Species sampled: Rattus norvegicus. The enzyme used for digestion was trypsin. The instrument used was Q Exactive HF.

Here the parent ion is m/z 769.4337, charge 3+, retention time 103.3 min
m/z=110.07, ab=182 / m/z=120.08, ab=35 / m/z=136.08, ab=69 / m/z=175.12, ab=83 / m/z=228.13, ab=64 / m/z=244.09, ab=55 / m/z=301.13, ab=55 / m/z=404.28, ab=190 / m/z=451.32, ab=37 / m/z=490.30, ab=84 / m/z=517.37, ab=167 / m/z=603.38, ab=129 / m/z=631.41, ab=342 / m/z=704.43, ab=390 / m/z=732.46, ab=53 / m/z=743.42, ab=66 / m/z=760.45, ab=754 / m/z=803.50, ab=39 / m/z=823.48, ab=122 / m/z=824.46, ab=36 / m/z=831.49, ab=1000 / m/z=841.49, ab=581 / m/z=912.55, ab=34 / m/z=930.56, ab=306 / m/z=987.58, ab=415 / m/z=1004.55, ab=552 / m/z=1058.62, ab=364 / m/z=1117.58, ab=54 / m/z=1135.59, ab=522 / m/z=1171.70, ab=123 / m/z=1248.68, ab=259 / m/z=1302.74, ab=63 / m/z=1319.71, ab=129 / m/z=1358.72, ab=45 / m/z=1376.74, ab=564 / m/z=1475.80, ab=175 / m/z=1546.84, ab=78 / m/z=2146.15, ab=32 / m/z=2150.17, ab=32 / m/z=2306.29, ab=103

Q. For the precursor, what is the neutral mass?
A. Neutral mass = 3 × (m/z − 1.00728) = 2305.279 Da.

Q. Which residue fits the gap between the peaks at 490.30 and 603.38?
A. Subtraction gives 113.08, which matches the residue mass of leucine or isoleucine (L/I) (113.08).

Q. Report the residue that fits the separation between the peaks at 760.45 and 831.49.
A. Observed difference: 71.04. Matching residue: alanine (A). Residue mass: 71.04.

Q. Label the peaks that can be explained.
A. 175.12 -> y1 +R | 490.30 -> y4 +TLT | 603.38 -> y5 +I | 704.43 -> y6 +T | 841.49 -> y7 +H | 1004.55 -> y8 +Y | 1135.59 -> y9 +M | 1248.68 -> y10 +L | 1319.71 -> y11 +A | 1376.74 -> y12 +G | 1475.80 -> y13 +V | 1546.84 -> y14 +A | 404.28 -> b1 +[TMTpro]-V | 517.37 -> b2 +L | 631.41 -> b3 +N | 760.45 -> b4 +E | 831.49 -> b5 +A | 930.56 -> b6 +V | 987.58 -> b7 +G | 1058.62 -> b8 +A | 1171.70 -> b9 +L | 1302.74 -> b10 +M | 823.48 -> y7-H2O | 824.46 -> y7-NH3 | 1117.58 -> y9-H2O | 1358.72 -> y12-H2O | 743.42 -> b4-NH3 | 912.55 -> b6-H2O | 732.46 -> a4 | 803.50 -> a5 | 2306.29 -> prec | 228.13 -> int. LN | 244.09 -> int. NE | 301.13 -> int. YH | 110.07 -> imm(H) | 136.08 -> imm(Y)

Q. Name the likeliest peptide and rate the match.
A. [TMTpro]-VLNEAVGALMYHTITLTR (confidence 0.99)

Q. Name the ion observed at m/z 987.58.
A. Ion b7 is the peak at m/z 987.58: the first 7 residues (VLNEAVG), charge 1+.

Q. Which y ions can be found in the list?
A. y1, y4, y5, y6, y7, y8, y9, y10, y11, y12, y13 and y14.

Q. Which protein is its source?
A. C-terminal-binding protein 1 (Ctbp1, Q9Z2F5), residues 55 to 72.